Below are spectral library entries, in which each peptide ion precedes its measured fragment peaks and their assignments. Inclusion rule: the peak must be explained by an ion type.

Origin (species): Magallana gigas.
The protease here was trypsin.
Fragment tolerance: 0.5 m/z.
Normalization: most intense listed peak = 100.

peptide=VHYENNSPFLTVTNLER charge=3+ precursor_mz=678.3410
416.71	7	y7++
422.67	6	b7++
531.25	24	y4
532.25	8	y4 isotope
595.46	24	y10++
601.42	39	b10++
632.30	100	y5
633.34	31	y5 isotope
642.98	42	b11-H2O++
651.96	44	b11++
692.51	47	b12-H2O++
701.20	12	b12++
731.40	26	y6
732.40	10	y6 isotope
752.01	25	b13++
832.39	37	y7
833.46	15	y7 isotope
844.40	20	b7
845.39	7	b7 isotope
865.67	30	b15++
890.09	14	y15-H2O++
921.14	9	b16-H2O++
930.11	22	b16++
1088.44	7	b9
Match confidence: very high

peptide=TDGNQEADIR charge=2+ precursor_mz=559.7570
288.25	32	y2
403.28	8	y3
404.28	3	y3 isotope
474.27	14	y4
475.26	4	y4 isotope
499.25	7	b5-NH3
509.31	5	y9++
516.24	10	b5
517.18	3	b5 isotope
550.89	100	precursor-H2O++
603.30	15	y5
604.33	5	y5 isotope
645.24	5	b6
731.36	8	y6
732.34	4	y6 isotope
814.26	5	b8-NH3
815.22	3	b8-NH3 isotope
831.28	22	b8
832.31	8	b8 isotope
902.36	17	y8
903.38	5	y8 isotope
Match confidence: very high

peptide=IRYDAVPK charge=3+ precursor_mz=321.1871
129.15	15	y1-H2O
226.20	16	y2-H2O
244.21	100	y2
270.25	11	b2
274.75	28	b4++
310.29	31	b5++
343.32	21	y3
359.88	35	b6++
414.33	14	y4
424.88	25	y7++
548.27	8	b4
619.30	45	b5
620.31	12	b5 isotope
Match confidence: very high

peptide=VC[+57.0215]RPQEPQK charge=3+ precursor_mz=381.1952
372.20	8	y3
373.10	3	y3 isotope
441.95	25	y7++
498.46	6	b8++
521.92	100	y8++
Match confidence: high

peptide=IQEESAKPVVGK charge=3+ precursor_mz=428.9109
225.14	3	b2-NH3
242.17	8	b2
393.40	4	y8++
423.07	4	precursor-H2O+++
457.95	5	y9++
499.29	6	y5
513.45	15	y10-H2O++
522.37	100	y10++
586.43	59	y11++
Match confidence: very high